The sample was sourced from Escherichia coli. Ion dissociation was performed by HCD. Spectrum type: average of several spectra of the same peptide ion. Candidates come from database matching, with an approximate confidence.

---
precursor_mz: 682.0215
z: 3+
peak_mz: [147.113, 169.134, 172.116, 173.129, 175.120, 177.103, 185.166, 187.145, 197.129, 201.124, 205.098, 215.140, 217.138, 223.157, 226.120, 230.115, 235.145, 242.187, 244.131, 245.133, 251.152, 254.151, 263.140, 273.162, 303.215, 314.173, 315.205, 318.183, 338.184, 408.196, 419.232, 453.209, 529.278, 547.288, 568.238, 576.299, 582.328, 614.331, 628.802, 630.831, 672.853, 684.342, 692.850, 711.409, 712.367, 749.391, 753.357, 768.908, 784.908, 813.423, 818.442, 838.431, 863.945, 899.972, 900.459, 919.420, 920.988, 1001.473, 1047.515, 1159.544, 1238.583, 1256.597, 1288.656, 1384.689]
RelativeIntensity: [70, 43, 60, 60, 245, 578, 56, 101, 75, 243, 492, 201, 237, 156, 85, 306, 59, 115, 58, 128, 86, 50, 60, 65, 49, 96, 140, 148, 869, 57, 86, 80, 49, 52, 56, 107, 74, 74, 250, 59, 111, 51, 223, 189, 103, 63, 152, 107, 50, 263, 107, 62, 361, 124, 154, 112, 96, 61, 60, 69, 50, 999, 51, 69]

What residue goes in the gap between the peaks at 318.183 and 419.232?
It works out to 101.049, which fits threonine (T) (residue mass 101.048).

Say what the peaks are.
y1 (175.120), y2 (338.184), y3 (453.209), y4 (568.238), y6 (753.357), y8 (1001.473), y10 (1159.544), y11 (1256.597), y11^2+ (628.802), y12 (1384.689), y12^2+ (692.850), y13^2+ (749.391), y14^2+ (784.908), y15^2+ (813.423), y16^2+ (863.945), y16^3+ (576.299), b2 (205.098), b3 (318.183), b4 (419.232), b6 (547.288), y11-H2O (1238.583), y12-NH3^2+ (684.342), b6-H2O (529.278), a2 (177.103), internal LT-CO (187.145), internal LT-H2O (197.129), internal LT (215.140), internal TGA (230.115), internal IK (242.187), internal KD (244.131)

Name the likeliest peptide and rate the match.
1. GFLTGAIKPGTTFGKDDYR	99%